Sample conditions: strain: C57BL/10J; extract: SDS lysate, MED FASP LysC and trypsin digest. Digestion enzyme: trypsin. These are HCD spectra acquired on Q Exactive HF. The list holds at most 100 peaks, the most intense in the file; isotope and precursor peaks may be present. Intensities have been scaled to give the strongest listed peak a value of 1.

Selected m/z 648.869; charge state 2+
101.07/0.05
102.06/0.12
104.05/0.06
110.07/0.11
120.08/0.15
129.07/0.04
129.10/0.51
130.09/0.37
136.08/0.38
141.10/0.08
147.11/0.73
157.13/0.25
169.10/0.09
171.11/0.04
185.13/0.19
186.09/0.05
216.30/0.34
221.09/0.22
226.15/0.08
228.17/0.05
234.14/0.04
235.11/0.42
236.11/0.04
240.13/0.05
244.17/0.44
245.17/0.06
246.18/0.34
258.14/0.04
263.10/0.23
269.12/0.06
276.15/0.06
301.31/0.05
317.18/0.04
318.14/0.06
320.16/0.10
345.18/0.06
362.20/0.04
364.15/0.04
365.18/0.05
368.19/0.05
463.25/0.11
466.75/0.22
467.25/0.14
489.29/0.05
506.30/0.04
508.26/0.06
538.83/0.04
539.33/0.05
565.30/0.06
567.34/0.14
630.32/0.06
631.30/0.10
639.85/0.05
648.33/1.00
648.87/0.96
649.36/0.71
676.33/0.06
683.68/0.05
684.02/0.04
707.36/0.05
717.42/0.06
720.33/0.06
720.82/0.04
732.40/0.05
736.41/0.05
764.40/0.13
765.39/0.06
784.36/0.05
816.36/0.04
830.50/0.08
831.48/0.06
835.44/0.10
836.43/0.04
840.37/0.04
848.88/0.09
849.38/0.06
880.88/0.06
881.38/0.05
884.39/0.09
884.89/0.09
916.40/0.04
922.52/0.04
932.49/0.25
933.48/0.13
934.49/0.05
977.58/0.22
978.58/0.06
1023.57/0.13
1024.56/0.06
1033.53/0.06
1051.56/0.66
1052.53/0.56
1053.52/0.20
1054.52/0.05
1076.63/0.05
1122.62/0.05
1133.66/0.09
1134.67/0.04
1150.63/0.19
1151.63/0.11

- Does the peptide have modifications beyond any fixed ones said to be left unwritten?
  No modification to report.

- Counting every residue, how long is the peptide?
  The peptide is 11 residues long.

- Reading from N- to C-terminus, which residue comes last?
  Lysine (K)

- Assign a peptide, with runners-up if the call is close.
  YGVFLRVSEVK (confidence 99%)

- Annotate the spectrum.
  - precursor++, 648.87
- y1, 147.11
- precursor++ iso1, 649.36
- b9, 1051.56
- y1-H2O, 129.10
- Y immonium, 136.08
- y1-NH3, 130.09
- y2, 246.18
- b2, 221.09
- y8, 977.58
- b10, 1150.63
- F immonium, 120.08
- y10++, 567.34
- a9, 1023.57
- E immonium, 102.06
- b10 iso1, 1151.63
- b3, 320.16
- y10, 1133.66
- y7, 830.50
- y6, 717.42
- y8 iso1, 978.58
- y2-H2O, 228.17
- b6, 736.41
- a10, 1122.62
- y9++ iso1, 539.33
- precursor-H2O++, 639.85
- y8++, 489.29
- y9, 1076.63
- b8, 922.52
- y10 iso1, 1134.67
- y9++, 538.83